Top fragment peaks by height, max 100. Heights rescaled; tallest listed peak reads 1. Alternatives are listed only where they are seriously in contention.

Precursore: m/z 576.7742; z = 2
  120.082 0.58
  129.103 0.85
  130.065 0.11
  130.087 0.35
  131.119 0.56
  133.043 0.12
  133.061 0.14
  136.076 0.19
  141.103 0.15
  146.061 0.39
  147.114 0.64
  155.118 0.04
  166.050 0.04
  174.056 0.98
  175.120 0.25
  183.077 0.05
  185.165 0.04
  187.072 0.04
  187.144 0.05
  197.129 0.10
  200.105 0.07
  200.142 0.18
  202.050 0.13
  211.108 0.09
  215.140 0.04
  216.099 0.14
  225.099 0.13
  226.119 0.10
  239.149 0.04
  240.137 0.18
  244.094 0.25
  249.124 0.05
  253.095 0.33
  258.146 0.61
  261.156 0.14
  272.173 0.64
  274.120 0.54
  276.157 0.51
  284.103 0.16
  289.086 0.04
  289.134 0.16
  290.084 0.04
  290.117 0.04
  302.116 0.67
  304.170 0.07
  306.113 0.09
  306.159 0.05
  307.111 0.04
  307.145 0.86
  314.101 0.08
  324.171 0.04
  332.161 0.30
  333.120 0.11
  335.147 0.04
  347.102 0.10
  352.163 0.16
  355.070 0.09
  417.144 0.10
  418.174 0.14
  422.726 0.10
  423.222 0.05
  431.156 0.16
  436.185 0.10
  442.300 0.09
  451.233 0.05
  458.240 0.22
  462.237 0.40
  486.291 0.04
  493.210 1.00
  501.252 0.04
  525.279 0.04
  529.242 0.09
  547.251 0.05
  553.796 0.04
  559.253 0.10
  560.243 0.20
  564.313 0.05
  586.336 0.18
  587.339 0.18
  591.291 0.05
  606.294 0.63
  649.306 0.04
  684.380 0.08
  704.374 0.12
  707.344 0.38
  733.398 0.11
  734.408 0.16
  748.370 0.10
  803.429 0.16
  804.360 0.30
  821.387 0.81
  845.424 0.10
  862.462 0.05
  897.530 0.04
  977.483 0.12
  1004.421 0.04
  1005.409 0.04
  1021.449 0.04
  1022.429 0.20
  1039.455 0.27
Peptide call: LW(diox)NTLGEC(cam)K, high
PTMs: dioxidation on W2 and carbamidomethylation on C8 | Formula: C49H77N13O17S | Theoretical neutral mass: 1151.5281 Da | Precursor mass error: +5.0 ppm | Intensity explained: 37%
Peak labels: 493.21 = y4; 307.15 = y2; 129.10 = y1-18; 821.39 = y7; 147.11 = y1; 606.29 = y5; 707.34 = y6; 130.09 = y1-17; 804.36 = y7-17; 332.16 = b2; 1039.46 = y8; 1022.43 = y8-17; 289.13 = y2-18; 418.17 = y3-18; 133.04 = imm C(cam); 436.19 = y3; 347.10 = internal-GEC(cam); 529.24 = b4-18; 304.17 = a2; 547.25 = b4; 1021.45 = y8-18; 290.12 = y2-17

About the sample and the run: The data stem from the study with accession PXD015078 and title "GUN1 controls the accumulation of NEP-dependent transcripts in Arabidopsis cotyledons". Source organism: Arabidopsis thaliana. The sample: strain: Col-0; genotype: wild type; material: seedlings (cotyledons); treatment: lincomycin; time: 6 days after sowing; extract: soluble protein fraction. The protein sample was treated with trypsin for digestion. These spectra were measured on Q Exactive.